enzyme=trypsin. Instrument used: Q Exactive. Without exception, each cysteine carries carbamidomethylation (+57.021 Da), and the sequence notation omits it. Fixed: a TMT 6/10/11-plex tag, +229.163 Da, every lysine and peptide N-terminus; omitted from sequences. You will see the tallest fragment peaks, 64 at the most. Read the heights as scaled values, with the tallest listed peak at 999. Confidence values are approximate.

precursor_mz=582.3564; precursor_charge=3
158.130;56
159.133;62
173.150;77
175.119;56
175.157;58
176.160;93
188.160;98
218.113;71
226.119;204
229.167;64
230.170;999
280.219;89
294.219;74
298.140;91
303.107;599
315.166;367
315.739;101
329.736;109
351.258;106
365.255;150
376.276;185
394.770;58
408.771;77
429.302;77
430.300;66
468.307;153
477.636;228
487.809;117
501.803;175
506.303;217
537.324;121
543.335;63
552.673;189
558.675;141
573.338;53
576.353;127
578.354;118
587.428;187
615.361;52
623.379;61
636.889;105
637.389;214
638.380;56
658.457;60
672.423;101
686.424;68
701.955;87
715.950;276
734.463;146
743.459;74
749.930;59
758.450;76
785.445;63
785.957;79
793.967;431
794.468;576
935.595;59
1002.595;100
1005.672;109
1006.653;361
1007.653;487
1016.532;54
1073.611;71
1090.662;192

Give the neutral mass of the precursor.
The calculation (m/z − 1.00728) × 3 returns 1744.047 Da.

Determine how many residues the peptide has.
It has 11 residues.

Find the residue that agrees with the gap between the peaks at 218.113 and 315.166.
That is a gap of 97.053, so it matches proline (P) (residue mass 97.053).

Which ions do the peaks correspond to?
| m/z | ion |
|---|---|
| 230.170 | intact tag |
| 315.166 | y3 |
| 715.950 | b8(2+) |
| 587.428 | b1 |
| 501.803 | b6(2+) |
| 365.255 | b3(2+) |
| 576.353 | prec-H2O(3+) |
| 537.324 | b7(2+) |
| 329.736 | b2(2+) |
| 672.423 | y4 |
| 1002.595 | b6 |
| 298.140 | y3-NH3 |
| 408.771 | b4(2+) |
| 294.219 | b1(2+) |
| 743.459 | y5 |
| 218.113 | y2 |

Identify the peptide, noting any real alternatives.
1. KAASGEAKPQA, probability 0.99

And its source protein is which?
Histone H1.2 (H1-2, P15864), residues 110 to 120.

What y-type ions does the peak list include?
y2, y3, y4 and y5.

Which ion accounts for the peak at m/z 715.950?
m/z 715.950 is labelled b8(2+), which refers to the first 8 residues (KAASGEAK), charge 2+.